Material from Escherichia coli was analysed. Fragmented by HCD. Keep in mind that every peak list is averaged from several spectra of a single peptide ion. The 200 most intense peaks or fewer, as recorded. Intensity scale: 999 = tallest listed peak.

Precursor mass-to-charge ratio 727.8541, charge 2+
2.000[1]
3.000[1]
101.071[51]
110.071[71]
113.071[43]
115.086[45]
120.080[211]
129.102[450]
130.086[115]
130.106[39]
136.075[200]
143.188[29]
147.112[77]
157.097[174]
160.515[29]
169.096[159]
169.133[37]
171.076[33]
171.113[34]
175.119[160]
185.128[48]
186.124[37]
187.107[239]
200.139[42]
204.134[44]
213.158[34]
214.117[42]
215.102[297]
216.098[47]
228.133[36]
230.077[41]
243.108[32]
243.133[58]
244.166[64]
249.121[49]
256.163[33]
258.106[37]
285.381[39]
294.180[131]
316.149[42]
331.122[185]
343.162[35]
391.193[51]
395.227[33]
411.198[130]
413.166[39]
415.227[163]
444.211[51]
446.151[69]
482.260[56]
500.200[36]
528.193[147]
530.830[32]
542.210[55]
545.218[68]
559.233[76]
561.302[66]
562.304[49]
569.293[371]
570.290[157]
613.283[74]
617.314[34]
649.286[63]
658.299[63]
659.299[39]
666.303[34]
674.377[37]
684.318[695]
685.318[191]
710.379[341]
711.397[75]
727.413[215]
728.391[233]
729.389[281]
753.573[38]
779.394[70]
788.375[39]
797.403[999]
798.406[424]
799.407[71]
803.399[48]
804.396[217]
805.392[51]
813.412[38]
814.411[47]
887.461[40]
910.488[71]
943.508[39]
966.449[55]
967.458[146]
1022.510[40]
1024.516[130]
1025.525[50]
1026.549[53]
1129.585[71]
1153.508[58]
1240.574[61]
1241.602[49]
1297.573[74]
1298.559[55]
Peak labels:
797.403 y7
684.318 y6
129.102 y1-H2O
798.406 y7 isotope
569.293 y5
215.102 b2
187.107 a2
120.080 Imm-F
685.318 y6 isotope
331.122 TDN internal
570.290 y5 isotope
528.193 b5-NH3
294.180 y2
1024.516 y9
130.086 y1-NH3
147.112 y1
910.488 y8
799.407 y7 2nd isotope
779.394 y7-H2O
446.151 DTDN internal
545.218 b5
658.299 b6
482.260 y4
444.211 TDNI internal
1025.525 y9 isotope
249.121 TF internal
200.139 NI-CO internal
316.149 b3
230.077 DN internal
130.106 y1-H2O isotope
659.299 b6 isotope
413.166 b4-H2O
228.133 NI internal
343.162 DNI internal
666.303 y6-H2O
395.227 y3
Candidates, best first:
#1 VDTDNILN[+0.9840]SSTFK	99%
Elemental formula: C62H99N15O25; Bond coverage: 11 of 12; Protein match: C4-dicarboxylate transporter DcuA (dcuA, P0ABN5); Residues the ladder does not order: V1-D2